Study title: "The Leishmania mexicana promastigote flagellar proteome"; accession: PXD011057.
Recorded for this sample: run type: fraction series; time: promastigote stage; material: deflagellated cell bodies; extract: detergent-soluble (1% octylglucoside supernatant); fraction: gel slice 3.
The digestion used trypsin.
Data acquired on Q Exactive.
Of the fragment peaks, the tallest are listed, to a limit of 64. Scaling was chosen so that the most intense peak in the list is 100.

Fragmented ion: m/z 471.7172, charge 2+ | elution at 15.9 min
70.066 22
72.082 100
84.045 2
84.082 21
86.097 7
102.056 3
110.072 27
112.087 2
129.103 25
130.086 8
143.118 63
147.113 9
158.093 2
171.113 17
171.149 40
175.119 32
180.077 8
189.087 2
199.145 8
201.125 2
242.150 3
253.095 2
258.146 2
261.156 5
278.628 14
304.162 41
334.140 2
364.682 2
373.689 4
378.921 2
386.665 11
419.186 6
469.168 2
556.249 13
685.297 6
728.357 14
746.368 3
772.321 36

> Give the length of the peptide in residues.
8 residues in total.

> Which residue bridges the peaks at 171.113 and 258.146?
For a gap of 87.033, the match is serine (S), with residue mass 87.032.

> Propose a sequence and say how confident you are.
AVSEHDER, very strong

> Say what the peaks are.
72.082 -> imm V | 84.045 -> imm E-H2O | 102.056 -> imm E | 110.072 -> imm H | 112.087 -> imm R-NH3 | 143.118 -> a2 | 158.093 -> y1-NH3 | 171.113 -> b2 | 175.119 -> y1 | 253.095 -> int. HD | 258.146 -> b3 | 278.628 -> y4 2+ | 304.162 -> y2 | 334.140 -> y5-H2O 2+ | 386.665 -> y6 2+ | 419.186 -> y3 | 469.168 -> int. SEHD | 556.249 -> y4 | 685.297 -> y5 | 772.321 -> y6